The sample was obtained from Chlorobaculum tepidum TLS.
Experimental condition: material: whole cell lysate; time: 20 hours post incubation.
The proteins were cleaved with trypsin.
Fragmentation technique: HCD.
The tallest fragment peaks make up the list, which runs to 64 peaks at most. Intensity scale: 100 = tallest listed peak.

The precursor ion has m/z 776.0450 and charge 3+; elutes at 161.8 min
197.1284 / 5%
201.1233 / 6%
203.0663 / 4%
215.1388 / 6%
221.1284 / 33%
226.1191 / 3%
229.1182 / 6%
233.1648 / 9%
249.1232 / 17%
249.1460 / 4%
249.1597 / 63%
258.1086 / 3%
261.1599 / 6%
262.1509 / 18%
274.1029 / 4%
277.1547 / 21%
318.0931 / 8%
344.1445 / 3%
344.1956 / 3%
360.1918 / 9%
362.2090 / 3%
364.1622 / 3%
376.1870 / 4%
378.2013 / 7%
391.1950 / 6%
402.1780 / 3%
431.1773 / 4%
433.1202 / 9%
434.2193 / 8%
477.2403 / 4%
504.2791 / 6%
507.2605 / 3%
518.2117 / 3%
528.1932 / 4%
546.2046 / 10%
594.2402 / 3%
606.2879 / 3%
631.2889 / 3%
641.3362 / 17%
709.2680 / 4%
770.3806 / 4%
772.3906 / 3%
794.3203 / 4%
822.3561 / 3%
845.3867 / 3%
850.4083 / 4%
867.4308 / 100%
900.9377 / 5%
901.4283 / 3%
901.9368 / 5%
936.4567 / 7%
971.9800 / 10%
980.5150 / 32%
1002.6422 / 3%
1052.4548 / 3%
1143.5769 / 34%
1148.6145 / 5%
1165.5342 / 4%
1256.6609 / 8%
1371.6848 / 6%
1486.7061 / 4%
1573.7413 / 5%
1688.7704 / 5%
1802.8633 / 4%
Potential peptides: {"YITFLDSDDLYLPEHLESR": 0.99}
Modified residues: none | Elemental formula: C106H156N24O35 | Mass error: -1.4 ppm | Matched intensity: 84% | Backbone bonds with an ion: 16 of 18 | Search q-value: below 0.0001 | Protein's organism: Chlorobaculum tepidum | Observed mass: 2325.113 Da | Order not shown by the fragments: Y1-I2, S18-R19
What each peak is:
197.1284 → int IT-H2O
201.1233 → int LD-CO
203.0663 → int DS
215.1388 → int IT
221.1284 → int TF-CO
229.1182 → int LD
233.1648 → int FL-CO
249.1232 → int TF
249.1597 → a2
261.1599 → int FL
262.1509 → y2
277.1547 → b2
318.0931 → int DSD
344.1445 → int DDL
344.1956 → int ITF-H2O
360.1918 → b3-H2O
362.2090 → int ITF
364.1622 → int PEH
376.1870 → int FLD
378.2013 → b3
391.1950 → y3
431.1773 → int LDSD
433.1202 → int DSDD
434.2193 → y7 2+
504.2791 → y4
507.2605 → b4-H2O
606.2879 → int PEHLE
641.3362 → y5
770.3806 → y6
850.4083 → y7-NH3
867.4308 → y7
901.4283 → y15 2+
901.9368 → y15 2+ iso1
980.5150 → y8
1052.4548 → b9-H2O
1143.5769 → y9
1165.5342 → b10-H2O
1256.6609 → y10
1371.6848 → y11
1486.7061 → y12
1573.7413 → y13
1688.7704 → y14